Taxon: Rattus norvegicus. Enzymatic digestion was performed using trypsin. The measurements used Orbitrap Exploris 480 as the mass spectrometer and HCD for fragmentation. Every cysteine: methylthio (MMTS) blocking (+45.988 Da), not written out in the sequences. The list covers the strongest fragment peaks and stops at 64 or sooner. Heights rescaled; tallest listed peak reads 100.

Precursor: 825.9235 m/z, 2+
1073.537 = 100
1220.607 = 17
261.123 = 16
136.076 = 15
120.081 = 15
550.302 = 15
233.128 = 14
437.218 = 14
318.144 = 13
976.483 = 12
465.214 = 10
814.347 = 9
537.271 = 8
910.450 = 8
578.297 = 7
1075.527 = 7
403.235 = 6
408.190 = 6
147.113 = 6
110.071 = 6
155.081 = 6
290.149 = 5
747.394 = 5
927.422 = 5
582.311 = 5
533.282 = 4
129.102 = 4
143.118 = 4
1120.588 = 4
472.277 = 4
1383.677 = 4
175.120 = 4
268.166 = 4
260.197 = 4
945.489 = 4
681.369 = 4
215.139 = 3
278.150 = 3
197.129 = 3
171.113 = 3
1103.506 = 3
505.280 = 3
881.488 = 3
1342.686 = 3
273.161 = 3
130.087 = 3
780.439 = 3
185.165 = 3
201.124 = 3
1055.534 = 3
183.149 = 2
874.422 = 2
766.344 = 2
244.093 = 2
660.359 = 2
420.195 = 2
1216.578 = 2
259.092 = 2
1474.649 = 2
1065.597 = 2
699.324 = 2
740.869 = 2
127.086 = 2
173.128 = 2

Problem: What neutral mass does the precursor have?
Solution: First m/z − 1.00728, then × 2: 1649.832 Da.

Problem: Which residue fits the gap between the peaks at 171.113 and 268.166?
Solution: Between the peaks lies a gap of 97.053, matching proline (P), for which the residue mass is 97.053.

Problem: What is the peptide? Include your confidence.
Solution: IGPYFPPLCLEDLK - 99%

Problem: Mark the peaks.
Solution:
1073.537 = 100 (y9+)
1220.607 = 17 (y10+)
261.123 = 16 (internal PY)
136.076 = 15 (Y immonium)
120.081 = 15 (F immonium)
550.302 = 15 (a5+)
233.128 = 14 (internal PY-CO)
437.218 = 14 (?)
318.144 = 13 (internal GPY)
976.483 = 12 (y8+)
465.214 = 10 (internal GPYF)
814.347 = 9 (?)
537.271 = 8 (y9++)
910.450 = 8 (?)
578.297 = 7 (b5+)
1075.527 = 7 (?)
403.235 = 6 (?)
408.190 = 6 (internal PYF)
147.113 = 6 (y1+)
110.071 = 6 (?)
155.081 = 6 (internal GP)
290.149 = 5 (?)
747.394 = 5 (?)
927.422 = 5 (?)
582.311 = 5 (?)
533.282 = 4 (?)
129.102 = 4 (y1-H2O+)
143.118 = 4 (a2+)
1120.588 = 4 (?)
472.277 = 4 (?)
1383.677 = 4 (y11+)
175.120 = 4 (?)
268.166 = 4 (b3+)
260.197 = 4 (y2+)
945.489 = 4 (?)
681.369 = 4 (?)
215.139 = 3 (?)
278.150 = 3 (?)
197.129 = 3 (?)
171.113 = 3 (b2+)
1103.506 = 3 (?)
505.280 = 3 (?)
881.488 = 3 (?)
1342.686 = 3 (?)
273.161 = 3 (?)
130.087 = 3 (y1-NH3+)
780.439 = 3 (?)
185.165 = 3 (?)
201.124 = 3 (?)
1055.534 = 3 (y9-H2O+)
183.149 = 2 (?)
874.422 = 2 (?)
766.344 = 2 (y6+)
244.093 = 2 (?)
660.359 = 2 (?)
420.195 = 2 (?)
1216.578 = 2 (?)
259.092 = 2 (?)
1474.649 = 2 (?)
1065.597 = 2 (?)
699.324 = 2 (internal PPLCLE)
740.869 = 2 (y12++)
127.086 = 2 (internal GP-CO)
173.128 = 2 (?)

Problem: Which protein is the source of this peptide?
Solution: Lipase maturation factor (rCG_34458, A6HD36), residues 559 to 572; number of other genes with the same peptide: 1.

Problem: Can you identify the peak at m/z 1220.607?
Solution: That peak, m/z 1220.607, is y10+: the last 10 residues (FPPLCLEDLK), charge 1+.

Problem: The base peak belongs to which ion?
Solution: It is y9+ at m/z 1073.537: the last 9 residues (PPLCLEDLK), charge 1+.